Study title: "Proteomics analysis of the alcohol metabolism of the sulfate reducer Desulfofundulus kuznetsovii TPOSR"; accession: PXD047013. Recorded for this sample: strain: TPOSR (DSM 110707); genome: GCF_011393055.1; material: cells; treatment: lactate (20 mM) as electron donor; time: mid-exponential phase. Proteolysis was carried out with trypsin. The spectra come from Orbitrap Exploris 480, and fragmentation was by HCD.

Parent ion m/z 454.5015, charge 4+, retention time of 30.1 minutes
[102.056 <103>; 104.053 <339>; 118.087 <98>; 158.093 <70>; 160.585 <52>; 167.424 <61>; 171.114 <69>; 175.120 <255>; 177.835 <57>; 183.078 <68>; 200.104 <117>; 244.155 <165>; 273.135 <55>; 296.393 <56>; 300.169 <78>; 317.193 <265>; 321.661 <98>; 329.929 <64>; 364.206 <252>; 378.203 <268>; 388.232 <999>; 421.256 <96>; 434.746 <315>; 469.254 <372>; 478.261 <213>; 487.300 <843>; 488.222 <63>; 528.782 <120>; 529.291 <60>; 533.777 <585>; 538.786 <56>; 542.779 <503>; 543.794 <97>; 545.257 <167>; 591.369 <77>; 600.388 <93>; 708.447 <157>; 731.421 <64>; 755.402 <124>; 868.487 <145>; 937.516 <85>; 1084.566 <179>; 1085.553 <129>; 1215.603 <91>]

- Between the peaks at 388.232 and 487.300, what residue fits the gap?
  Difference 99.068, in line with valine (V) (residue mass 99.068).

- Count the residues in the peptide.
  A total of 17 residues.

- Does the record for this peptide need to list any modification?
  No modifications to list.

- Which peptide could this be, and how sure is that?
  VHGHNPLLSEMIVAAAR
P(correct): 99%
Lower-ranked matches: none close

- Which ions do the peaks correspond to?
  102.056 imm E | 104.053 imm M | 158.093 y1-NH3 | 171.114 int(VA) | 175.120 y1 | 244.155 y5++ | 273.135 b5++ | 300.169 y3-NH3 | 317.193 y3 | 321.661 b6++ | 378.203 b7++ | 388.232 y4 | 434.746 b8++ | 469.254 b9-H2O++ | 478.261 b9++ | 487.300 y5 | 533.777 b10-H2O++ | 542.779 b10++ | 545.257 b5 | 600.388 y6 | 731.421 y7 | 755.402 b7 | 868.487 b8 | 937.516 b9-H2O | 1084.566 b10 | 1215.603 b11

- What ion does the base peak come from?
  m/z 388.232 is identified as y4, representing the last 4 residues (AAAR), charge 1+.

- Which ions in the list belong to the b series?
  b5, b6, b7, b8, b9, b10 and b11.